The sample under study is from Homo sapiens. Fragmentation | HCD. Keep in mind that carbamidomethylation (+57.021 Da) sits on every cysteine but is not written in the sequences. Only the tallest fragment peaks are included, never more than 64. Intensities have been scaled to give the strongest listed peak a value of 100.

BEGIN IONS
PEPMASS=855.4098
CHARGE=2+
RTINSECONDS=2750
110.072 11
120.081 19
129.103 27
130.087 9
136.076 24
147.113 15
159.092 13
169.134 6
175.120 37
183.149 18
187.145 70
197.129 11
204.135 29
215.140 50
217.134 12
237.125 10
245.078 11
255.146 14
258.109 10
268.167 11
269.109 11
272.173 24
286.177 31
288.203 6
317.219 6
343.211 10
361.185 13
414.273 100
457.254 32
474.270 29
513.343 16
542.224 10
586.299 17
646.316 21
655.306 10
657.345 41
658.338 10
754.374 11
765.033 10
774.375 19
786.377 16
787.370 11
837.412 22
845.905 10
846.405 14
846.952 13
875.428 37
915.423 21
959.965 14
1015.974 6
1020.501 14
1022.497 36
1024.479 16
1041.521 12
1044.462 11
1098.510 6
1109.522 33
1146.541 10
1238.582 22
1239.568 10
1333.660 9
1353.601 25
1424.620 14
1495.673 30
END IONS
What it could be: {"TIAADESFTQGDLGER": 0.99}
Modified residues: none; Calculated mass: 1708.7904 Da; Neutral mass: 1708.805 Da
Ions assigned: Imm-F 120.081 | y1 175.120 | a2 187.145 | b2-H2O 197.129 | b2 215.140 | internal DE 245.078 | internal AAD 258.109 | b3-H2O 268.167 | b3 286.177 | y3 361.185 | y4 474.270 | y6 646.316 | y7 774.375 | prec-H2O^2 846.405 | y8 875.428 | y9 1022.497 | y10 1109.522 | y11 1238.582 | y12 1353.601 | y13 1424.620 | y14 1495.673